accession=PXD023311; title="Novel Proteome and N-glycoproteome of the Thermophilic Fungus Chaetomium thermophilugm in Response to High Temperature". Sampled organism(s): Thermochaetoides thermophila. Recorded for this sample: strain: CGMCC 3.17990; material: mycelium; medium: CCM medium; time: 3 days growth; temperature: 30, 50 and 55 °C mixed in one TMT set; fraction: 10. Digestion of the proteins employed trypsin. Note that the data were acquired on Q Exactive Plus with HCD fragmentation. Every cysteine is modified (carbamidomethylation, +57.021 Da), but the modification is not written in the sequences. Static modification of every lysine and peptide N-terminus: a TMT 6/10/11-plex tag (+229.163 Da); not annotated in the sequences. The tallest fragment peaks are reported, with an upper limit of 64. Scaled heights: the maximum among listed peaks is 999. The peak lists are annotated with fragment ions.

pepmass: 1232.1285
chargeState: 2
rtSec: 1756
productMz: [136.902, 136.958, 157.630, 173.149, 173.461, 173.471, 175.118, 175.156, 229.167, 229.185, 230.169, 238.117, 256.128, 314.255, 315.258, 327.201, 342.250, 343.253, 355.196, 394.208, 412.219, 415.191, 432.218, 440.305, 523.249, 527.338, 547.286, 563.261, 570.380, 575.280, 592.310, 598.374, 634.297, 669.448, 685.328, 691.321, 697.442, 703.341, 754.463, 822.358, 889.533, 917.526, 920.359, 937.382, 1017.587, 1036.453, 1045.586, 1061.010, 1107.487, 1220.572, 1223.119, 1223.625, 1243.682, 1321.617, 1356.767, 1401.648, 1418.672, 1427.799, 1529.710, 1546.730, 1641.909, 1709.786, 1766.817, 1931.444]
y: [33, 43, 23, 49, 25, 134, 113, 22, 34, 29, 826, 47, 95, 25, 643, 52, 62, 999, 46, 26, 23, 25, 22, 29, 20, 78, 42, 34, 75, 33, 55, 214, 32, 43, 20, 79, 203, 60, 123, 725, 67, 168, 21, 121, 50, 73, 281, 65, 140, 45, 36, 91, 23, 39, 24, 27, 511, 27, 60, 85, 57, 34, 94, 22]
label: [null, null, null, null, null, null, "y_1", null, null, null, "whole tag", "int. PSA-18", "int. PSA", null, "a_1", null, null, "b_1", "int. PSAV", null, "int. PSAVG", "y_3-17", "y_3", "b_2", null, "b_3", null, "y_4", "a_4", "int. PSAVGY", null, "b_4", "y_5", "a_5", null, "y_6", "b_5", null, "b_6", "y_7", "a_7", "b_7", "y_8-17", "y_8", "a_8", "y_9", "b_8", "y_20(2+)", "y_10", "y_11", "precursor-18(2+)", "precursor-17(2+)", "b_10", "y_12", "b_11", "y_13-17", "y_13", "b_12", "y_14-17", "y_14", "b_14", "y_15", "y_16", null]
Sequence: IPSAVGYQPTLAVDMGAMQER [99%]
Mods: only the fixed ones
Chemical formula: C104[13C]4H176N27[15N]O33S2
Matched intensity: 90%
Cleavages seen: 19 of 20
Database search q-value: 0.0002
Residues whose order the peaks leave open: Q19-E20